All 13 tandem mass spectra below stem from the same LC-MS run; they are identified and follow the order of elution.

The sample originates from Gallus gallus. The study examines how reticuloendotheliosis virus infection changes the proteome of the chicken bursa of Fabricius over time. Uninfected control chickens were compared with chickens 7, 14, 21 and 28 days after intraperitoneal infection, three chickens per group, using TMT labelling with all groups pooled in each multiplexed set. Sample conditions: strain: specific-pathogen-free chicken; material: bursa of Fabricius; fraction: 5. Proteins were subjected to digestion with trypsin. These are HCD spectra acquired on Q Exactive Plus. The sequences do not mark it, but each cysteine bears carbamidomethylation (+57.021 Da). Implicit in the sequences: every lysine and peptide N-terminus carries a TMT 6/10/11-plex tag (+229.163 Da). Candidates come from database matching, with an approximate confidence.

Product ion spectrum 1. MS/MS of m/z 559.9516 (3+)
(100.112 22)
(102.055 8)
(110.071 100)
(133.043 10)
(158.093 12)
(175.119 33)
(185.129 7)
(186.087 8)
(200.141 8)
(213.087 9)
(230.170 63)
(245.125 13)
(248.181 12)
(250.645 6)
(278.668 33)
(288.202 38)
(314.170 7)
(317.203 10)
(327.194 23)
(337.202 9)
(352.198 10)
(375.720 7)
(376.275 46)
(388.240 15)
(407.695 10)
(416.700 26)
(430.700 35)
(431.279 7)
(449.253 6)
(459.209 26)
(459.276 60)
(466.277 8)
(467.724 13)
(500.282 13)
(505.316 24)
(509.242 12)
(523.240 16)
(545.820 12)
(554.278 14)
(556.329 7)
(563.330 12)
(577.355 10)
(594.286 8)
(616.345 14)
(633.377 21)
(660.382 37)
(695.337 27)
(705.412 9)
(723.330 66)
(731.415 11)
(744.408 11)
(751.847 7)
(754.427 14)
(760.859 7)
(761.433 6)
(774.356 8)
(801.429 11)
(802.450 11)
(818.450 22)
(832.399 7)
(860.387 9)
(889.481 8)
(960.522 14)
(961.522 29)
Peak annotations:
102.055 imm(E)
110.071 imm(H)
133.043 imm(C(cam))
230.170 cleaved tag
376.275 y1
430.700 b5++
459.209 b6++
505.316 y2
523.240 b7++
554.278 prec-NH3+++
594.286 b3
616.345 y3-NH3
633.377 y3
695.337 a4
723.330 b4
744.408 y4-NH3
761.433 y4
801.429 y5-NH3
818.450 y5
832.399 a5
860.387 b5
First choice: FCGEHGQQEK
P(correct): 99%
Alternative assignments: n/a
Mass error: -1.0 ppm

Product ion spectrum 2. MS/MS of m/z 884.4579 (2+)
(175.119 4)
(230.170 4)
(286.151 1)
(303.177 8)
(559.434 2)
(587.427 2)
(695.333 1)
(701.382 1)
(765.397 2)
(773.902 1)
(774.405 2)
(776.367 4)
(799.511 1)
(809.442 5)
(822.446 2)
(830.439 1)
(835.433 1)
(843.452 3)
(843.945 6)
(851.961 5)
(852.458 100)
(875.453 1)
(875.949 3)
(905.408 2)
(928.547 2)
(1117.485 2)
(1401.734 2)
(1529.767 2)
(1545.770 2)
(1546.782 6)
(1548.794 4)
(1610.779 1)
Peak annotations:
175.119 y1
230.170 cleaved tag
286.151 y2-NH3
303.177 y2
559.434 a1
587.427 b1
776.367 y6
799.511 b3-CH4SO
852.458 prec-CH4SO++
875.453 prec-H2O++
875.949 prec-NH3++
905.408 y7
928.547 b4-CH4SO
1117.485 y9-CH4SO
1401.734 b8-CH4SO
First choice: KM(ox)EEWGTEQR
P(correct): 90%
Alternative assignments: n/a
Mass error: -0.8 ppm

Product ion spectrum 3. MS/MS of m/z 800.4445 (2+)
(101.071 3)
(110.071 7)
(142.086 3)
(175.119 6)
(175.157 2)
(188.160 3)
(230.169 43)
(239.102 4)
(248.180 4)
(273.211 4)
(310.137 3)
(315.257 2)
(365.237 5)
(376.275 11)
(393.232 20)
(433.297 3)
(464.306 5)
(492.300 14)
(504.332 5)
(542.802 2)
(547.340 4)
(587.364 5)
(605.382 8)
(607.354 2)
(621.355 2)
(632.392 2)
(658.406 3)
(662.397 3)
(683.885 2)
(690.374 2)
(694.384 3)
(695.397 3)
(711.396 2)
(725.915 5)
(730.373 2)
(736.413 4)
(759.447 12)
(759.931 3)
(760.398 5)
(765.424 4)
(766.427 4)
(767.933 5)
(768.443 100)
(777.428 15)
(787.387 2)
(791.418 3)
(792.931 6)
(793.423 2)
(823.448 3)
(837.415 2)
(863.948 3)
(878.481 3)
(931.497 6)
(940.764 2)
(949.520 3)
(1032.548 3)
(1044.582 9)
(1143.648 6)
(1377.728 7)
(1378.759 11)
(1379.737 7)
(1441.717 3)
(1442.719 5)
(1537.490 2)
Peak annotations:
101.071 imm(Q)
230.169 cleaved tag
365.237 a1
376.275 y1
393.232 b1
464.306 a2
492.300 b2
504.332 y2
587.364 b3-H2O
605.382 b3
658.406 y4-CH4SO
662.397 b4
759.447 y5-CH4SO
768.443 prec-CH4SO++
777.428 b5
823.448 y5
878.481 b6
931.497 b7-H2O
949.520 b7
1032.548 b8-CH4SO
1044.582 y8-CH4SO
1143.648 y9-CH4SO
First choice: YVLGDTAM(ox)QK
P(correct): 99%
Alternative assignments: n/a
Mass error: +0.0 ppm

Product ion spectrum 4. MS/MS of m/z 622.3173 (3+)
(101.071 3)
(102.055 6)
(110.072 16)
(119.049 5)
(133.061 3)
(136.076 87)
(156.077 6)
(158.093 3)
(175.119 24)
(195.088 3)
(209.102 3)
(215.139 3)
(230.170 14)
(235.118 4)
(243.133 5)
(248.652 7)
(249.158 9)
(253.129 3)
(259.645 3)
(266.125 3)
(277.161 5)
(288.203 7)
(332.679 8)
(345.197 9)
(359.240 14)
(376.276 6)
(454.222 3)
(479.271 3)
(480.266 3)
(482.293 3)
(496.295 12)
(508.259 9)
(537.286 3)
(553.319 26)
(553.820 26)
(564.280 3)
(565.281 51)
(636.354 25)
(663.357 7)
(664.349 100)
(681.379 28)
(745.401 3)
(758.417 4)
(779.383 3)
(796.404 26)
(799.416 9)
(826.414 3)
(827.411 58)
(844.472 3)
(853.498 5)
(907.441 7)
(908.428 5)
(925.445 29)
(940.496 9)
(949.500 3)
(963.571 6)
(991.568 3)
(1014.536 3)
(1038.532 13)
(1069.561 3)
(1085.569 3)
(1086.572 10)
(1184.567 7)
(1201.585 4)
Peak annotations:
101.071 imm(Q)
102.055 imm(E)
110.072 imm(H)
136.076 imm(Y)
158.093 y1-NH3
175.119 y1
195.088 internal-GH
209.102 internal-HA
215.139 internal-LE-CO
230.170 cleaved tag
243.133 internal-LE
248.652 y4++
266.125 internal-GHA
277.161 y5++
288.203 y2
332.679 y6-NH3++
345.197 b1
359.240 y3
454.222 y8-H2O++
479.271 y4-NH3
480.266 a2
496.295 y4
508.259 b2
537.286 a3
553.319 y5
565.281 b3
636.354 a4
664.349 b4
681.379 y6
779.383 y7-NH3
796.404 y7
799.416 a5
827.411 b5
907.441 y8-H2O
908.428 y8-NH3
925.445 y8
940.496 b6
1038.532 y9
1184.567 b8
1201.585 y10
First choice: DYGVYLEDQGHALR
P(correct): 99%
Alternative assignments: n/a
Mass error: -0.9 ppm

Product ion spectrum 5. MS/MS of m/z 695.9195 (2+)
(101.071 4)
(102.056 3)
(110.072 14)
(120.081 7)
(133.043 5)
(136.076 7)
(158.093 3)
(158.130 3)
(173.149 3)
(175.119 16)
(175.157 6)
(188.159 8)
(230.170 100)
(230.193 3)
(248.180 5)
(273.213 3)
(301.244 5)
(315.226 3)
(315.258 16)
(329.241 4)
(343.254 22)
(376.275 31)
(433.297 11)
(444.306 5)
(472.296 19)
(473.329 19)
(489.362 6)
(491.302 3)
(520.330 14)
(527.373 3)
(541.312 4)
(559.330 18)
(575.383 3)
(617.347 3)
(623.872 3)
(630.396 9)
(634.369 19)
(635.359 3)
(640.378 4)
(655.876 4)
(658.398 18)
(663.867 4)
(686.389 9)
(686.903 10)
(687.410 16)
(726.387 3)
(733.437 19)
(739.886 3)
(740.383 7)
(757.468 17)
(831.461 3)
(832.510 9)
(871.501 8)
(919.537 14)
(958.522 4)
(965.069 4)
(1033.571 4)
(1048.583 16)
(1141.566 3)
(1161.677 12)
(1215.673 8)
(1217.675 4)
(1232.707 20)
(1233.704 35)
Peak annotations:
102.056 imm(E)
230.170 cleaved tag
315.258 a1
343.254 b1
376.275 y1
433.297 y2
444.306 a2
472.296 b2
520.330 y3
541.312 b3-H2O
559.330 b3
617.347 y4-NH3
634.369 y4
640.378 b4-H2O
658.398 b4
687.410 prec-NH3++
733.437 y5
757.468 b5
832.510 y6
871.501 b6
919.537 y7
1048.583 y8
First choice: LESVVNSGK
P(correct): 99%
Alternative assignments: n/a
Mass error: +0.8 ppm

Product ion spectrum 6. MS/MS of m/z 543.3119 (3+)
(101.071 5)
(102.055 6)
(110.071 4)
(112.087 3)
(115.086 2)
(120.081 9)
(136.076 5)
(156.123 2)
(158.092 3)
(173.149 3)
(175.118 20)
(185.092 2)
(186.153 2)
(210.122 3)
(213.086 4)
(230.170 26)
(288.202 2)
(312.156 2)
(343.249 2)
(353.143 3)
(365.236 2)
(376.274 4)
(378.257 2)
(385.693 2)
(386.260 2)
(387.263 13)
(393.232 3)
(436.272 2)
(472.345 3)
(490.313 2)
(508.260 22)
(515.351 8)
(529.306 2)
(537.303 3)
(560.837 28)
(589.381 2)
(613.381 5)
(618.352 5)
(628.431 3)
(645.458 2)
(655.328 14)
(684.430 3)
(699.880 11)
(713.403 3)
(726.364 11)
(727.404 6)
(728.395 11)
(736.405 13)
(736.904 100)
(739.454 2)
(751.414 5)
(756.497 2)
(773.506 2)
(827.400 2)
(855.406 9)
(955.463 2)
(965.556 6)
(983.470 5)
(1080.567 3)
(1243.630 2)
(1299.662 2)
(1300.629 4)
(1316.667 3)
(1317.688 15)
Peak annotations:
101.071 imm(Q)
102.055 imm(E)
112.087 imm(R-NH3)
120.081 imm(F)
136.076 imm(Y)
158.092 y1-NH3
175.118 y1
230.170 cleaved tag
365.236 a1
387.263 y4++
393.232 b1
508.260 b2
515.351 y2-NH3
537.303 prec-H2O+++
560.837 y7++
618.352 y8++
628.431 y3-NH3
645.458 y3
655.328 b3
726.364 b4
727.404 b8++
756.497 y4-NH3
855.406 b5
955.463 a6
983.470 b6
First choice: YDFAEQIKR
P(correct): 99%
Alternative assignments: n/a
Mass error: +0.2 ppm

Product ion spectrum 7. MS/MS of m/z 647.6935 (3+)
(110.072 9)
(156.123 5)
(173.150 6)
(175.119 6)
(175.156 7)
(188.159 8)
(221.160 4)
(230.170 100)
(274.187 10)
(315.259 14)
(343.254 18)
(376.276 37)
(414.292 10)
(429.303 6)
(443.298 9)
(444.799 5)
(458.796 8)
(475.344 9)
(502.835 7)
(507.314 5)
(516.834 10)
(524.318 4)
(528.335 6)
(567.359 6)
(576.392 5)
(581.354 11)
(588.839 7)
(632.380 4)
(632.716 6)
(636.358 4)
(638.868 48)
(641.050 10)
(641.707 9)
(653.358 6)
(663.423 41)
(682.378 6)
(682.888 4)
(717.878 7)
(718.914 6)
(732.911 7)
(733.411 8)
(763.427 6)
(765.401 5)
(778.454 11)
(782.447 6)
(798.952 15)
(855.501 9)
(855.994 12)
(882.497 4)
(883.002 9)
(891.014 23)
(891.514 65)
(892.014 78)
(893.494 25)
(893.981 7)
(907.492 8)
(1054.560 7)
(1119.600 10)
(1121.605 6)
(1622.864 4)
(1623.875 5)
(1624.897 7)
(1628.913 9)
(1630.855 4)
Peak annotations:
230.170 cleaved tag
376.276 y1
458.796 b4++
507.314 y2
524.318 b5++
588.839 b6++
636.358 y3
653.358 b7++
717.878 b8++
765.401 y4
First choice: KLSEMEEEMK
P(correct): 85%
Alternative assignments: n/a
Mass error: +1.0 ppm
Probable second peptide in the scan: LANKFEDSTVK, charge 3, m/z 647.05; its peaks: b2 414.292, y2 475.344, b3 528.335, y3 576.392, y4 663.423, y5 778.454, y6 907.492, y7 1054.560

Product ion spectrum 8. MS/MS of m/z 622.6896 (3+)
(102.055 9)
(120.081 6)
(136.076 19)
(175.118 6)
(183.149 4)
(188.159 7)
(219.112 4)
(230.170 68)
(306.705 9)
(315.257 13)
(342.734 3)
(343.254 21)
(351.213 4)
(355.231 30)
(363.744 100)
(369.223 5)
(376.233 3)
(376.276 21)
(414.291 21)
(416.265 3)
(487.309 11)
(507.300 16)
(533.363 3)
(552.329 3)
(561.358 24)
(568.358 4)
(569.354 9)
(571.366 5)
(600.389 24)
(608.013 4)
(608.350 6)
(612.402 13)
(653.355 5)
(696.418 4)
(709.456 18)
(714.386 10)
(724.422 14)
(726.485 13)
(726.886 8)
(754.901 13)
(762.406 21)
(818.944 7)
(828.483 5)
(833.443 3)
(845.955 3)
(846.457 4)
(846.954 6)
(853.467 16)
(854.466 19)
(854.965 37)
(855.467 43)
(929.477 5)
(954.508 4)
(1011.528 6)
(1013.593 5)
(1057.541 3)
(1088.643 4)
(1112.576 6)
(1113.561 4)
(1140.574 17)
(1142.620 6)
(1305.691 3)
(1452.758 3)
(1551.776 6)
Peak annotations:
102.055 imm(E)
120.081 imm(F)
136.076 imm(Y)
219.112 internal-AF
230.170 cleaved tag
306.705 y3-NH3++
315.257 a1
343.254 b1
351.213 internal-PPR
355.231 y4-NH3++
363.744 y4++
376.276 y1
414.291 b2
507.300 y7++
533.363 a3
561.358 b3
612.402 y3-NH3
653.355 y9++
709.456 y4-NH3
724.422 b4
726.485 y4
726.886 y10++
762.406 y11++
853.467 b5
954.508 b6
1011.528 b7
1013.593 y7
1112.576 a8
1140.574 b8
1305.691 y9
1452.758 y10
First choice: LAFYETGEPPRK
P(correct): 99%
Alternative assignments: n/a
Mass error: +0.9 ppm

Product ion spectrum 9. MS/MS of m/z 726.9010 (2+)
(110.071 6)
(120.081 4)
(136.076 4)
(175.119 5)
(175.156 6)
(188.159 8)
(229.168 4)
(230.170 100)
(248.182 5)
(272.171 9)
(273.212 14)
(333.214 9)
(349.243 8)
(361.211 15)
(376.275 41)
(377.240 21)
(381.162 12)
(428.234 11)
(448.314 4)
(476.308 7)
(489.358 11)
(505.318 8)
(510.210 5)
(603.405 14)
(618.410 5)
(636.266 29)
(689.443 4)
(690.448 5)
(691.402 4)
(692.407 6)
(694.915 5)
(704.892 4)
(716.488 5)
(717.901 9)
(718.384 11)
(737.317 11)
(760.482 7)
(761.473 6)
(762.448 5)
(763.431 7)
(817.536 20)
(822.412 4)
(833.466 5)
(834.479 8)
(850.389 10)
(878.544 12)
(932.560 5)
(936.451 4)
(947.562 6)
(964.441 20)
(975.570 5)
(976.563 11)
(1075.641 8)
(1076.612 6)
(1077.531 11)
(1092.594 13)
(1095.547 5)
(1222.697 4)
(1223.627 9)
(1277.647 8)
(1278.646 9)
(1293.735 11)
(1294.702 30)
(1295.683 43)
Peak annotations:
230.170 cleaved tag
333.214 a1
361.211 b1
376.275 y1
489.358 y2
603.405 y3
636.266 b3
716.488 y4
717.901 prec-H2O++
718.384 prec-NH3++
737.317 b4
817.536 y5
850.389 b5
932.560 y6
936.451 a6
964.441 b6
1077.531 b7
1092.594 y7
First choice: MCDTLNLK
P(correct): 99%
Alternative assignments: n/a
Mass error: -0.5 ppm

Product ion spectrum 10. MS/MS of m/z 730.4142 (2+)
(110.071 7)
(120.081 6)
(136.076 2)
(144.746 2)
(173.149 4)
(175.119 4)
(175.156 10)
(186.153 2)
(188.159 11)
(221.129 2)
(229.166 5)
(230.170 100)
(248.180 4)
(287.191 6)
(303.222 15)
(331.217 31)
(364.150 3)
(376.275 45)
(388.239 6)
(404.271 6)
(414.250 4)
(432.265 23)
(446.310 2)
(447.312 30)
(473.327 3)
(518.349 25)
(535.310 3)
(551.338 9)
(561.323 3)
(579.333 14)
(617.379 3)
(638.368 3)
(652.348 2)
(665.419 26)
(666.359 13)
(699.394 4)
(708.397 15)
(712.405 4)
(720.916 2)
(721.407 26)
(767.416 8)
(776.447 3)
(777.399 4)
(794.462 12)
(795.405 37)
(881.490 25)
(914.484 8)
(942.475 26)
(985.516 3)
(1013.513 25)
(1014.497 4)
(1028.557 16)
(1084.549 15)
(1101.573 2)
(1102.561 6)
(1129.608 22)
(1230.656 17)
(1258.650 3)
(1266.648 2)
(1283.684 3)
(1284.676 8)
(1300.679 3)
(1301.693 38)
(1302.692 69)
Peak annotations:
120.081 imm(F)
230.170 cleaved tag
303.222 a1
331.217 b1
364.150 internal-FSE
376.275 y1
404.271 a2
414.250 b2-H2O
432.265 b2
447.312 y2
518.349 y3
551.338 a3
561.323 b3-H2O
579.333 b3
638.368 a4
665.419 y4
666.359 b4
721.407 prec-H2O++
767.416 a5
776.447 y5-H2O
777.399 b5-H2O
794.462 y5
795.405 b5
881.490 y6
914.484 a6
942.475 b6
985.516 a7
1013.513 b7
1028.557 y7
1084.549 b8
1129.608 y8
First choice: TTFSEFAAK
P(correct): 99%
Alternative assignments: n/a
Mass error: +1.0 ppm

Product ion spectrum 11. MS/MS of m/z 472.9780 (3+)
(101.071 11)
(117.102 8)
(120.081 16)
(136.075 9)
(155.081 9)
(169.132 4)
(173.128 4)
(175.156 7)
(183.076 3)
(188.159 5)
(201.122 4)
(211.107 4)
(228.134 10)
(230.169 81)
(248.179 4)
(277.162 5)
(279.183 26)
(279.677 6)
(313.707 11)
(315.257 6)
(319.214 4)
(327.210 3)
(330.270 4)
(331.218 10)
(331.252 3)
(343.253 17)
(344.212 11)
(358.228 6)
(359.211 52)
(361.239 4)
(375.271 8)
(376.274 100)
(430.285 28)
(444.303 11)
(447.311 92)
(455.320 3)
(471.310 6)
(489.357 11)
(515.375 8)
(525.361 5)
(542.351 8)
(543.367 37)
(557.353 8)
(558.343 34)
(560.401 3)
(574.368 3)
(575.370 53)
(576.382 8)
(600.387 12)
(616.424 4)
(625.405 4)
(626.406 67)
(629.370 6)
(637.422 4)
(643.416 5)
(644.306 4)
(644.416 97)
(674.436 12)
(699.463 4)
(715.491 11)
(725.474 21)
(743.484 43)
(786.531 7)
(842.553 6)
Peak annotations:
101.071 imm(Q)
173.128 internal-SI-CO
201.122 internal-SI
228.134 internal-VQ
230.169 cleaved tag
279.677 y3-NH3++
315.257 a1
343.253 b1
376.274 y1
430.285 b2
447.311 y2
515.375 a3
525.361 b3-H2O
543.367 b3
558.343 y3-NH3
575.370 y3
616.424 a4
626.406 b4-H2O
644.416 b4
674.436 y4
715.491 a5
725.474 b5-H2O
743.484 b5
842.553 b6
First choice: LSITVVQAK
P(correct): 99%
Alternative assignments: n/a
Mass error: +0.3 ppm

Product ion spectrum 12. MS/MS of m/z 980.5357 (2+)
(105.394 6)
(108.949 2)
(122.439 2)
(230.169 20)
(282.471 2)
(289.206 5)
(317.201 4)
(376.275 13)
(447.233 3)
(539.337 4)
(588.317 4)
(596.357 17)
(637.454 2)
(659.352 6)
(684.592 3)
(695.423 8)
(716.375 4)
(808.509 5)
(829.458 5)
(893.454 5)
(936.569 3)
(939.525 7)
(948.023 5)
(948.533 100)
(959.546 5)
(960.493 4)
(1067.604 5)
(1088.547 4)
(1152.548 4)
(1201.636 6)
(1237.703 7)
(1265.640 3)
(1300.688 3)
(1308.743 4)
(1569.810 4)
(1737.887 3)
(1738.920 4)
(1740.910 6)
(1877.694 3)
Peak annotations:
230.169 cleaved tag
289.206 a1
317.201 b1
376.275 y1
539.337 y2
588.317 b4-CH4SO
596.357 y3
659.352 b5-CH4SO
695.423 y4
716.375 b6-CH4SO
808.509 y5
829.458 b7-CH4SO
893.454 b7
936.569 y6
948.533 prec-CH4SO++
960.493 b8-CH4SO
1067.604 y7
1088.547 b9-CH4SO
1152.548 b9
1201.636 b10-CH4SO
1237.703 y9
1265.640 b10
1308.743 y10
First choice: SM(ox)STAGLMQLVGYK
P(correct): 99%
Alternative assignments: n/a
Mass error: -0.3 ppm

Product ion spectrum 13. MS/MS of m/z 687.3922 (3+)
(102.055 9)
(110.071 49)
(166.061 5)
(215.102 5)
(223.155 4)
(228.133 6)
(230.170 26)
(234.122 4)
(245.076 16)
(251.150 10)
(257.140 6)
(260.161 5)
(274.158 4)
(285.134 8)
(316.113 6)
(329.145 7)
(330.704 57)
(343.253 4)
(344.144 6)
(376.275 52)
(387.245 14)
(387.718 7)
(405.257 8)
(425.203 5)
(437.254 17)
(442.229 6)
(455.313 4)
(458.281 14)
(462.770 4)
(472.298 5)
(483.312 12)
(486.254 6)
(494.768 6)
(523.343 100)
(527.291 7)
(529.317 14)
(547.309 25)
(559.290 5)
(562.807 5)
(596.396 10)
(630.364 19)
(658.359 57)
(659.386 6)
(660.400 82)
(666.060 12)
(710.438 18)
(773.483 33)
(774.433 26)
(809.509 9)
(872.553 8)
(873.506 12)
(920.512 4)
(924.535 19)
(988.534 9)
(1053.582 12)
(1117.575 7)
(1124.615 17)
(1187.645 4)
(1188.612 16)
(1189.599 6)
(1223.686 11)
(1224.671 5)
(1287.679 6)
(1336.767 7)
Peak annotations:
102.055 imm(E)
110.071 imm(H)
215.102 internal-VD
223.155 internal-LH-CO
228.133 internal-LN
230.170 cleaved tag
245.076 internal-DE
251.150 internal-LH
257.140 internal-HF-CO
285.134 internal-HF
316.113 internal-DEA
329.145 internal-NVD
330.704 y3++
344.144 internal-VDE
376.275 y1
387.245 y4++
442.229 internal-LNVD
472.298 y6++
483.312 b3-CH4SO
523.343 y2
547.309 b3
596.396 b4-CH4SO
660.400 b4
666.060 prec-CH4SO+++
710.438 b5-CH4SO
773.483 y4
774.433 b5
809.509 b6-CH4SO
872.553 y5
873.506 b6
924.535 b7-CH4SO
988.534 b7
1053.582 b8-CH4SO
1117.575 b8
1124.615 b9-CH4SO
1188.612 b9
1223.686 b10-CH4SO
1287.679 b10
1336.767 b11-CH4SO
First choice: M(ox)GILNVDEAVLHFK
P(correct): 99%
Alternative assignments: n/a
Mass error: +0.3 ppm